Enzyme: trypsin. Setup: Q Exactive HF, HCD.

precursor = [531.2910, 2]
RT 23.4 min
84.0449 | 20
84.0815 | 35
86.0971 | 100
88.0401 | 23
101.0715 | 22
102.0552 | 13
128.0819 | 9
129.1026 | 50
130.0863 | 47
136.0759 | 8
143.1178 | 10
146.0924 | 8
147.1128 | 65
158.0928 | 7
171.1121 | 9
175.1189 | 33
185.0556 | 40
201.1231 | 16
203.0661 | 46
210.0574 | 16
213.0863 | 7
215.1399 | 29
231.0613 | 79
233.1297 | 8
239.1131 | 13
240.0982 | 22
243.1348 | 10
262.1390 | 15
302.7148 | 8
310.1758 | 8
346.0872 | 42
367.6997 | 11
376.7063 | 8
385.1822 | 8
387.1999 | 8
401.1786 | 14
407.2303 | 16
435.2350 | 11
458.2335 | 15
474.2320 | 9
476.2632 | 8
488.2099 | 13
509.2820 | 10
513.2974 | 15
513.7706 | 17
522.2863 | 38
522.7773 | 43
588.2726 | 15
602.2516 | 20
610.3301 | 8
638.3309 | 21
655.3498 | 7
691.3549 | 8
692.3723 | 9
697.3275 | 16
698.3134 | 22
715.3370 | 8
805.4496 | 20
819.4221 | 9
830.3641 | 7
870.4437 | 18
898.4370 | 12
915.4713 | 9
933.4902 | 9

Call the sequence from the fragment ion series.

The 2+ precursor ion, m/z 531.2910, has neutral mass 1060.567 Da.

We read the y series from the C-terminus, starting from water plus a proton (19.018):
y1 147.1128: +128.0950 = K
y2 310.1758: +163.0630 = Y
y3 407.2303: +97.0545 = P
y5 692.3723: +285.1420 = maybe E + R, or V + W; order not shown
y6 805.4496: +113.0773 = L/I
Delta mass, final y ion to intact peptide (MH+): 256.13 = maybe Q + Q

b ions in order from the N-terminus, measured from a proton (1.007):
b? 655.3498: +654.3425 = a gap that this step does not resolve
b? 915.4713: +260.1215 = maybe L/I + M(+15.99), or P + Y; order not shown
The last b ion falls 128.09 short of MH+ minus water, which corresponds to K

These steps get as far as {256.13}L{285.1420}PYK, leaving the gaps open. L stands for leucine or isoleucine, which have the same mass.

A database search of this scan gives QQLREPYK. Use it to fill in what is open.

QQ accounts for the 256.13 gap (calc. 256.117).
RE accounts for the 285.1420 gap (calc. 285.144).
The peptide's calculated mass is 1060.567 Da.

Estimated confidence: very high, 99%
Peaks accounted for: immonium E-18 = 84.0449, immonium K-17 = 84.0815, immonium L/I = 86.0971, a1 = 101.0715, immonium E = 102.0552, y1-18 = 129.1026, y1-17 = 130.0863, immonium Y = 136.0759, y1 = 147.1128, b2-18 = 239.1131, b2-17 = 240.0982, y2 = 310.1758, b6-18^2+ = 367.6997, b6^2+ = 376.7063, y3 = 407.2303, b7^2+ = 458.2335, b4-17 = 509.2820, precursor-18^2+ = 522.2863, precursor-17^2+ = 522.7773, b5-17 = 638.3309, b5 = 655.3498, y5 = 692.3723, y6 = 805.4496, b7-17 = 898.4370, b7 = 915.4713